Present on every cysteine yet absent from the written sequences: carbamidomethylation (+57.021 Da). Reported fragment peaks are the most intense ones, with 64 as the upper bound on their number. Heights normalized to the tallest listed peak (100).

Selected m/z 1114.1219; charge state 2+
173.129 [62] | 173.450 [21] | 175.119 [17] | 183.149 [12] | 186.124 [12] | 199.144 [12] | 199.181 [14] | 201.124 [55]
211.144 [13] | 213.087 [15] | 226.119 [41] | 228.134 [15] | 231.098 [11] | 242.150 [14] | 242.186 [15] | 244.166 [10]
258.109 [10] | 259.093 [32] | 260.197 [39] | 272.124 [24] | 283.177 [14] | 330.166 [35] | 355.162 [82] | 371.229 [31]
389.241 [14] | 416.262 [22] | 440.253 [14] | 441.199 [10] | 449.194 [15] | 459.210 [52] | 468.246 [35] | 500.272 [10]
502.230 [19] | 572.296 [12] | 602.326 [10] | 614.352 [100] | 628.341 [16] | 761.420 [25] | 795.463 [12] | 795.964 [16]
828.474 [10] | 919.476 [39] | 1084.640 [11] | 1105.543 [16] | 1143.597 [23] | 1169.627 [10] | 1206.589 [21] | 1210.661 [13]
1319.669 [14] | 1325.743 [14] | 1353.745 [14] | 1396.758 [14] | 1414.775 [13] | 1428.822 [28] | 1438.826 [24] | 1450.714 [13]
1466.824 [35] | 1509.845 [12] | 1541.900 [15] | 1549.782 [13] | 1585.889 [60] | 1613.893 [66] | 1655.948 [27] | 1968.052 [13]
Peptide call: TVEEINLSTRPILFPQEIK, 99%
Elemental formula: C101H167N25O31
Monoisotopic mass: 2226.2260 Da
Explained intensity: 71%
Bond coverage: 12 of 18
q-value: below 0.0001
From protein: Uncharacterized protein (HMPREF0397_0366, D5RAY1)
Species: Fusobacterium nucleatum
Neutral mass: 2226.229 Da
Residues the ladder does not order: T1-V2, S8-R10, P11-I12, P15-Q16, I18-K19
Fragment assignments: 173.129 -> a2 | 183.149 -> int PI-CO | 201.124 -> b2 | 211.144 -> int PI | 226.119 -> int PQ | 228.134 -> int IN | 231.098 -> int EE-CO | 242.186 -> y2-H2O | 258.109 -> int QE | 259.093 -> int EE | 260.197 -> y2 | 330.166 -> b3 | 355.162 -> int PQE | 371.229 -> y3-H2O | 389.241 -> y3 | 441.199 -> b4-H2O | 459.210 -> b4 | 468.246 -> int PQEI | 500.272 -> y4-NH3 | 502.230 -> int FPQE | 572.296 -> b5 | 614.352 -> y5 | 761.420 -> y6 | 828.474 -> y14++ | 1084.640 -> y9 | 1143.597 -> b10 | 1325.743 -> a12 | 1353.745 -> b12 | 1428.822 -> y12 | 1438.826 -> a13 | 1466.824 -> b13 | 1541.900 -> y13 | 1585.889 -> a14 | 1613.893 -> b14 | 1655.948 -> y14 | 1968.052 -> b17

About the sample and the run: The sample under study is from Fusobacterium nucleatum subsp. nucleatum ATCC 23726. Recorded for this sample: strain: ATCC 23726; material: cells; genome: NZ_CP028109.1. Protein digestion was performed with trypsin. Run on Orbitrap Fusion, fragmented with HCD.